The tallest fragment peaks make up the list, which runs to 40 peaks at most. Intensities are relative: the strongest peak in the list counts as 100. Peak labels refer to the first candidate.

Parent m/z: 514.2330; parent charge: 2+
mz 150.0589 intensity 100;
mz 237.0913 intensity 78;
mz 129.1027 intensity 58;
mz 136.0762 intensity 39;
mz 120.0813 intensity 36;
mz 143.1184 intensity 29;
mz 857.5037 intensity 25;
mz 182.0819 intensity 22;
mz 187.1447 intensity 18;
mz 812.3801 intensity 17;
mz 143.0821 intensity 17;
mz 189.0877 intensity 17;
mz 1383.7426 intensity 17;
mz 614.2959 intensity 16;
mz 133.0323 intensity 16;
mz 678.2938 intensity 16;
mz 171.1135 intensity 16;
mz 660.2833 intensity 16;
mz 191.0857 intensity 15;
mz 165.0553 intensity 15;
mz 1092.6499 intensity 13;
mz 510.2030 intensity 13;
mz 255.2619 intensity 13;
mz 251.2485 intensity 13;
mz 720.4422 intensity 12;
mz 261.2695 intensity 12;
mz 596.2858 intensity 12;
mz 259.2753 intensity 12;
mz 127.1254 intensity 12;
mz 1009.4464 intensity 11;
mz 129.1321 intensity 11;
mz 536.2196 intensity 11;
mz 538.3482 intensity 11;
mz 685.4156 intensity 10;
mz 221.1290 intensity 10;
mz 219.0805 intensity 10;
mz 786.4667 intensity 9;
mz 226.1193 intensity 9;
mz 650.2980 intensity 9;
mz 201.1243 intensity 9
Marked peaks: F immonium = 120.0813, y1+ = 150.0589, y2-H2O+ = 219.0805, a2+ = 221.1290, internal-GPA = 226.1193, y2+ = 237.0913, b5+ = 510.2030, y7-H2O+ = 614.2959, a7+ = 650.2980, b7-H2O+ = 660.2833, b7+ = 678.2938
Putative IDs:
- FTM(ox)GGPAISM - high
Modifications: oxidation on M3; Calculated mass: 1026.4514 Da; Share of listed intensity explained: 39%; From protein: Histone-arginine methyltransferase CARM1 (CARM1, Q86X55); Location: 584-593; Observed mass: 1026.451 Da; Residues whose order the peaks leave open: F1-G5, P6-A7

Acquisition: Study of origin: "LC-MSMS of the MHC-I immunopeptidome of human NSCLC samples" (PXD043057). The sample was sourced from Homo sapiens. The peptides went into the measurement without being digested by a protease. Instrument | orbitrap.